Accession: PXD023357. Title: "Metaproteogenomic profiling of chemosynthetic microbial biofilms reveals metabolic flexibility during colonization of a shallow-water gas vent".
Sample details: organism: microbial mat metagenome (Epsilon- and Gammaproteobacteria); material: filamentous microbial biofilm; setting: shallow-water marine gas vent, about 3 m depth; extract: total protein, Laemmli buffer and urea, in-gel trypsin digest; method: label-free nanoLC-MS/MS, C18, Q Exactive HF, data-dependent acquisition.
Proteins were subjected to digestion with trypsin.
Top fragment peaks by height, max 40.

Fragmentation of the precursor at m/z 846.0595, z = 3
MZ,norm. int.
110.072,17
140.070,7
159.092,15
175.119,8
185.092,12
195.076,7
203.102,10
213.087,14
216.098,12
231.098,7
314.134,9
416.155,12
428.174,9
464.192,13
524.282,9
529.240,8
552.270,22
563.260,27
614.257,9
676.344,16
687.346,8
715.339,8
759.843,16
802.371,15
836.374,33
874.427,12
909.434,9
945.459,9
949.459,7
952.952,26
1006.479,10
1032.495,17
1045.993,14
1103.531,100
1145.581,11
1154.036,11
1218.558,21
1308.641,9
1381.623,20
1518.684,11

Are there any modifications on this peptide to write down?
Yes, the peptide has carbamidomethylation on C16 and carbamidomethylation on C19.

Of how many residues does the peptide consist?
21 amino acid residues.

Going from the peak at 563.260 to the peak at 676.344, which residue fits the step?
The match is leucine or isoleucine (L/I): gap 113.084, residue mass 113.084.

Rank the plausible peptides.
ETTNWSSVLHYDPGLC[+57.0215]IVC[+57.0215]ER (0.99)

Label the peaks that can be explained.
ion	m/z
y(9)+	1103.531
y(6)+	836.374
y(4)+	563.260
y(16)++	952.952
y(9)++	552.270
y(10)+	1218.558
y(11)+	1381.623
imm. H	110.072
y(5)+	676.344
y(12)++	759.843
imm. W	159.092
b(2)-H2O+	213.087
y(17)++	1045.993
y(3)+	464.192
int. TN	216.098
int. HYD	416.155
y(12)+	1518.684
y(8)+	1006.479
a(2)+	203.102
b(3)-H2O+	314.134
b(4)-H2O+	428.174
b(5)-H2O+	614.257
y(15)++	909.434
y(1)+	175.119
int. LHYD	529.240
b(2)+	231.098
y(7)+	949.459

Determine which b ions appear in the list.
b2.